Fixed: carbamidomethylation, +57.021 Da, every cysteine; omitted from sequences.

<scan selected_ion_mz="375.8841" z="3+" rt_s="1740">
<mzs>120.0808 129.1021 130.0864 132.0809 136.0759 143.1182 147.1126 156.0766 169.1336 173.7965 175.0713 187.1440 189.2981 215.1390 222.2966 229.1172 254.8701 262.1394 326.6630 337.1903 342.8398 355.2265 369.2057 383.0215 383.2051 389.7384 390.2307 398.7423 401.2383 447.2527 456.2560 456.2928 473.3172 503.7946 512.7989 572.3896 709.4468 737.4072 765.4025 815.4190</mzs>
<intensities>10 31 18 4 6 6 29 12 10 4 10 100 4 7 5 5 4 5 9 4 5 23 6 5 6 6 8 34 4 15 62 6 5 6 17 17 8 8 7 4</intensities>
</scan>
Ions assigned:
  147.1126 y1
  473.3172 y4
  572.3896 y5
  709.4468 y6
  355.2265 y6++
  398.7423 y7++
  456.2560 y8++
  512.7989 y9++
  215.1390 b2
  129.1021 y1-H2O
  130.0864 y1-NH3
  456.2928 y4-NH3
  389.7384 y7-H2O++
  390.2307 y7-NH3++
  447.2527 y8-H2O++
  503.7946 y9-H2O++
  187.1440 a2
  229.1172 internal LD
Putative peptide: TLDSHVRGIK
Reliability: 0.99
Calculated monoisotopic mass: 1124.6302 Da
Precursor mass error: +0.2 ppm
Share of listed intensity explained: 74%
Backbone bonds with an ion: 7 of 9
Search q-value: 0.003
Termini: one end was not made by the enzyme

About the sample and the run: The digest was prepared with trypsin. Spectra were acquired by HCD fragmentation; the instrument was Orbitrap Exploris 480.